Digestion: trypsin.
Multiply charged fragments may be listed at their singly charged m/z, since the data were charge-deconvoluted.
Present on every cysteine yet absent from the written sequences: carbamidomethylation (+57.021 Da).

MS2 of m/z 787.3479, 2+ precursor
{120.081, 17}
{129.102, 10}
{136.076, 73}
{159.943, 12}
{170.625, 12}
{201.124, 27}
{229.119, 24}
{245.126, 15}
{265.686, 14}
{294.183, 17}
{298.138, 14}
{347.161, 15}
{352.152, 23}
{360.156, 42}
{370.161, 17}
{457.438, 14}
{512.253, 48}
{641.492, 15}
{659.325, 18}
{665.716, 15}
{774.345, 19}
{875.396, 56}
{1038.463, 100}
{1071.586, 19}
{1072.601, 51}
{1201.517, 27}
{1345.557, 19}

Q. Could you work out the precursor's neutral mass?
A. A neutral mass of 1572.681 Da follows from (m/z − 1.00728) × 2.

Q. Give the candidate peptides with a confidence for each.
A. LDSGYYTDFSMFK
Confidence: almost certain
Could also be: none

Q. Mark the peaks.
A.
1038.46 → y8
136.08 → imm. Y
875.40 → y7
512.25 → y4
201.12 → a2
1201.52 → y9
229.12 → b2
1345.56 → y11
774.35 → y6
659.33 → y5
294.18 → y2
120.08 → imm. F
298.14 → b3-18
129.10 → y1-18

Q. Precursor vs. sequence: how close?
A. Compared with the calculated m/z (787.3476), the error amounts to +0.4 ppm.